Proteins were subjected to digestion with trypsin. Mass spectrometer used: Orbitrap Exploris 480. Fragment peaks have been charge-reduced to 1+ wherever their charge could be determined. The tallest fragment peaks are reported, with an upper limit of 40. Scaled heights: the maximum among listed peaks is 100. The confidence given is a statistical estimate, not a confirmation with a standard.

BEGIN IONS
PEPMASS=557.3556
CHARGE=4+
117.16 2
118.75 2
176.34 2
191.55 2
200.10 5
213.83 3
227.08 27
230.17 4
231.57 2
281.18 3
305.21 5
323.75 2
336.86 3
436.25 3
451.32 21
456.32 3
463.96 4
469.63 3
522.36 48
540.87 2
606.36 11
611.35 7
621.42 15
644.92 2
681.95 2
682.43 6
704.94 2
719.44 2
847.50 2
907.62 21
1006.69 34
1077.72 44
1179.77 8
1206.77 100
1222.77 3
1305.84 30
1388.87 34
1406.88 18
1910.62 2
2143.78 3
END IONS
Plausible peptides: {"[+304.2071]-K[+304.2071]AVVAEVTAQVAK[+304.2071]": "99%"}
Chemical formula: C82[13C]21H179N19[15N]6O27 | Monoisotopic mass: 2225.3929 Da | Share of listed intensity explained: 76% | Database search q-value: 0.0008 | Order not shown by the fragments: K1-V3, A9-Q10
Ions assigned: 451.32 = y1; 522.36 = y2; 621.42 = y3; 907.62 = b3; 1006.69 = b4; 1077.72 = b5; 1206.77 = b6; 1305.84 = b7; 1406.88 = b8; 1388.87 = b8-H2O; 200.10 = AQ internal; 305.21 = whole tag